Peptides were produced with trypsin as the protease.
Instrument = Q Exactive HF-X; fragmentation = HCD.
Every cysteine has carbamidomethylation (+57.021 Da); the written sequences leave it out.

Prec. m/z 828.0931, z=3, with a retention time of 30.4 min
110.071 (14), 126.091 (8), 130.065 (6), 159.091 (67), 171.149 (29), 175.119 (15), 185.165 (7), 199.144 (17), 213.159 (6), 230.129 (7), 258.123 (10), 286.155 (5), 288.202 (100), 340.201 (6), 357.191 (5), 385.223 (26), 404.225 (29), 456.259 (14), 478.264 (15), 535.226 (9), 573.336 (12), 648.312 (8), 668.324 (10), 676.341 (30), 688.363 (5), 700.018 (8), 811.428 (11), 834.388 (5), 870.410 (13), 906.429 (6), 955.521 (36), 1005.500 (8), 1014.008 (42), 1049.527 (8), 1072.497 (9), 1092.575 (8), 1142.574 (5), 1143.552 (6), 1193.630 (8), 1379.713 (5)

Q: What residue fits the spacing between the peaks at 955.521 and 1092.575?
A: Gap 137.054: histidine (H), residue mass 137.059.

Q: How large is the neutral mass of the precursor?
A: 2481.257 Da. Working: subtract the proton mass 1.00728 from the m/z, then multiply by 3.

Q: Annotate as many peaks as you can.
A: 175.119 -> y1 +R | 288.202 -> y2 +L | 573.336 -> y5 +AVD | 688.363 -> y6 +D | 955.521 -> y8 +PK(+42.01) | 478.264 -> y8^2 | 1092.575 -> y9 +H | 1193.630 -> y10 +T | 1379.713 -> y11 +W | 811.428 -> y13^2 +EL | 1014.008 -> y17^2 | 1049.527 -> y18^2 +A | 700.018 -> y18^3 | 1142.574 -> y19^2 +W | 199.144 -> b2 +VV | 385.223 -> b3 +W | 456.259 -> b4 +A | 1005.500 -> y17-17^2 | 171.149 -> a2 | 230.129 -> internal-WA-28 | 258.123 -> internal-WA | 286.155 -> internal-VW | 357.191 -> internal-VWA | 535.226 -> internal-PGNHE | 648.312 -> internal-PGNHEL | 668.324 -> internal-PK(+42.01)DAVD | 110.071 -> immonium H | 126.091 -> immonium K(ac)-17 | 159.091 -> immonium W

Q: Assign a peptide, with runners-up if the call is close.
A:
1) VVWAPGNHELWTHPK(+42.01)DAVDLR	confident, 99%